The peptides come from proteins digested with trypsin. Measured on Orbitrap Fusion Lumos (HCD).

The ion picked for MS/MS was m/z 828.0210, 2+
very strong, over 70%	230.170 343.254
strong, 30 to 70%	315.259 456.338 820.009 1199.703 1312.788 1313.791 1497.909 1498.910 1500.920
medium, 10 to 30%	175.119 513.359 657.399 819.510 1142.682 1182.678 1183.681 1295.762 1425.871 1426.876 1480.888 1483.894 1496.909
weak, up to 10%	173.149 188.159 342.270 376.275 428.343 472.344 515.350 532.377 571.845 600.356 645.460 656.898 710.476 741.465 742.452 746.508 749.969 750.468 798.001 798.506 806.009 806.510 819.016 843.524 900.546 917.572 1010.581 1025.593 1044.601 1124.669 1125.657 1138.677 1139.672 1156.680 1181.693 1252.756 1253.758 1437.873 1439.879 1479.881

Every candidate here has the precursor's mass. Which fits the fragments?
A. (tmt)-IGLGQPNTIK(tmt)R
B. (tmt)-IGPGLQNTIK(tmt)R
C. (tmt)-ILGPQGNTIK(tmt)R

Choice C ((tmt)-ILGPQGNTIK(tmt)R). Per candidate, the matched b and y ions number 12 for A, 9 for B and 15 for C.

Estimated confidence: high
Matched peaks: y1 = 175.119, intact tag = 230.170, a1 = 315.259, b1 = 343.254, a2 = 428.343, b2 = 456.338, b3 = 513.359, y2-NH3 = 515.350, y2 = 532.377, y8++ = 571.845, y9++ = 600.356, y3 = 645.460, y10++ = 656.898, y10++ M+1 = 657.399, y4 = 746.508, precursor-H2O++ = 819.016, precursor-NH3++ = 819.510, precursor-NH3++ M+1 = 820.009, y5-NH3 = 843.524, y6-NH3 = 900.546, y6 = 917.572, b8 = 1010.581, y8-H2O = 1124.669, y8-NH3 = 1125.657, y8 = 1142.682, y9-H2O = 1181.693, y9-NH3 = 1182.678, y9-NH3 M+1 = 1183.681, y9 = 1199.703, y10-NH3 = 1295.762, y10 = 1312.788, y10 M+1 = 1313.791